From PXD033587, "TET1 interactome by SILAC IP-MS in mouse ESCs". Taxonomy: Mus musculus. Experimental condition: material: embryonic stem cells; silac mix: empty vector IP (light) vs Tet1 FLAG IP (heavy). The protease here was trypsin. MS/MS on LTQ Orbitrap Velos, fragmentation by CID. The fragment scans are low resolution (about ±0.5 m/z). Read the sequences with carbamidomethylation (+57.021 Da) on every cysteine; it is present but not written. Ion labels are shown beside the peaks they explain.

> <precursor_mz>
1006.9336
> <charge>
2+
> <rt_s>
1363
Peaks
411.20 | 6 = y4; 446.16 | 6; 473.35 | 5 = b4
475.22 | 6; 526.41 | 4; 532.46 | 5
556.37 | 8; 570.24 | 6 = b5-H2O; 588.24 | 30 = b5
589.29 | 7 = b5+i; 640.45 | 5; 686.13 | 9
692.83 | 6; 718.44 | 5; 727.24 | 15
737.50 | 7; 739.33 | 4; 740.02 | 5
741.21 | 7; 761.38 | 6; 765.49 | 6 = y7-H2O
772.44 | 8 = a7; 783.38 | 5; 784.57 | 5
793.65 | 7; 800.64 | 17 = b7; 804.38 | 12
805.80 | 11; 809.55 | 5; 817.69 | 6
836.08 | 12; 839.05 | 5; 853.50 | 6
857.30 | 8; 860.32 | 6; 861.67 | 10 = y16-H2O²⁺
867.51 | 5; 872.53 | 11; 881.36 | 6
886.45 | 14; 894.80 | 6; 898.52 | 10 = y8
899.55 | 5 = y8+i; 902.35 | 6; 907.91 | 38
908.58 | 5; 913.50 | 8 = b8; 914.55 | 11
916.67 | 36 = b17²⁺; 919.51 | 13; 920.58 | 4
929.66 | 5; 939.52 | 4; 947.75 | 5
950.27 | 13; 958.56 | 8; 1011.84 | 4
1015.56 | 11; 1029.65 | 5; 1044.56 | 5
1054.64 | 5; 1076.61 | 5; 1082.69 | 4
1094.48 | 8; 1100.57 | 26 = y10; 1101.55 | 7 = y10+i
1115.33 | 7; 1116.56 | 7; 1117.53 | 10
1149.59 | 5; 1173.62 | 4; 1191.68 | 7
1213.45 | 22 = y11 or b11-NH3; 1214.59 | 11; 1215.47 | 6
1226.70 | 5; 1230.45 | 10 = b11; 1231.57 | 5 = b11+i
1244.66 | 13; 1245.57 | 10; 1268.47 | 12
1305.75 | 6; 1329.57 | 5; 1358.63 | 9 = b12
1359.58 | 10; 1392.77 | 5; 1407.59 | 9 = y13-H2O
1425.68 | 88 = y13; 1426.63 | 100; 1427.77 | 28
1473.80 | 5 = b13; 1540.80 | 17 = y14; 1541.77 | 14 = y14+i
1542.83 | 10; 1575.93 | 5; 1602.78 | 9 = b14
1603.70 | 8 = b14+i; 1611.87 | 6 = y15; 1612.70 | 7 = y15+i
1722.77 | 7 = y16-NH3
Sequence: LCQADPDLDSDKDETGAY
How sure: very strong, 99%
Calculated mass: 2011.8317 Da | Error: +10.4 ppm | Bonds covered: 11 of 17 | Protein: BTB/POZ domain-containing protein KCTD5 (Kctd5, Q8VC57) | Location: 73-90 | Taxon: Mus musculus | Precursor neutral mass: 2011.853 Da | Termini: one end was not made by the enzyme